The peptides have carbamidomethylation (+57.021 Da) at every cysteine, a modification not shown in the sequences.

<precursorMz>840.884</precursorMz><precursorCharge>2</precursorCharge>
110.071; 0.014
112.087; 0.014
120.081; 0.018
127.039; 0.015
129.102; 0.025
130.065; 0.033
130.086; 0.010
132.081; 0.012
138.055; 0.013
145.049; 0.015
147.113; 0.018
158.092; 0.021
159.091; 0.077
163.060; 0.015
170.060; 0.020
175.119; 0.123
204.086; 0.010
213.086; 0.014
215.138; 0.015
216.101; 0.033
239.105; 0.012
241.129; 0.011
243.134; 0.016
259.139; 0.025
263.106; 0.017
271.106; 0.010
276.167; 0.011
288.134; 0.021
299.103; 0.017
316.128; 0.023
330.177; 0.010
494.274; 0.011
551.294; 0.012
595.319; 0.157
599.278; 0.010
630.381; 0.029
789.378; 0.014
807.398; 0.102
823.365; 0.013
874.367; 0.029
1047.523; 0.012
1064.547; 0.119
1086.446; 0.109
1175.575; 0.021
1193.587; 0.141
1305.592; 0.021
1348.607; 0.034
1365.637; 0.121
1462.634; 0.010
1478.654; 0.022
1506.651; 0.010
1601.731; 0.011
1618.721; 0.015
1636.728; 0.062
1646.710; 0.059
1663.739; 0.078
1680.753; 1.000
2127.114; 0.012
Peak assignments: 112.087 imm R-NH3; 120.081 imm F; 158.092 y1-NH3; 159.091 imm W; 175.119 y1; 213.086 int(PD); 259.139 y2-NH3; 276.167 y2; 288.134 a2; 316.128 b2; 330.177 y3-NH3; 494.274 y4; 595.319 y5; 807.398 y7; 874.367 b7; 1047.523 y9-NH3; 1064.547 y9; 1086.446 b9; 1175.575 y10-H2O; 1193.587 y10; 1348.607 y12-NH3; 1365.637 y12; 1478.654 a13; 1506.651 b13; 1680.753 prec
Leading candidate: WEGDETRPDTFATR
Conf.: high
Formula: C72H105N21O26
Calculated monoisotopic mass: 1679.7540 Da
Intensity explained: 77%
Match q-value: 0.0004
From protein: Histone deacetylase 6 isoform X1 (LOC118273545, A0A9R0EZ38)
Residues: 468-481
Species: Spodoptera frugiperda
Neutral mass: 1679.753 Da
Order not fixed by the main ion series: W1-E2, G3-D4, T6-R7, P8-D9, F11-A12

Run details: The study covers Spodoptera frugiperda and Trichoplusia ni. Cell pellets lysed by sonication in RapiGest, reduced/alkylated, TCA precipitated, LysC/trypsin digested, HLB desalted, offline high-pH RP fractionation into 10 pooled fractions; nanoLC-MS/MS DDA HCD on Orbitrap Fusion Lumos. Sample conditions: strain: Sf21; material: cells; extract: tryptic peptides, high pH reversed-phase prefractionated; method: MaxQuant Andromeda peak list, HCD FTMS. The digestion used trypsin. Note that fragments of known charge are reported as if singly charged.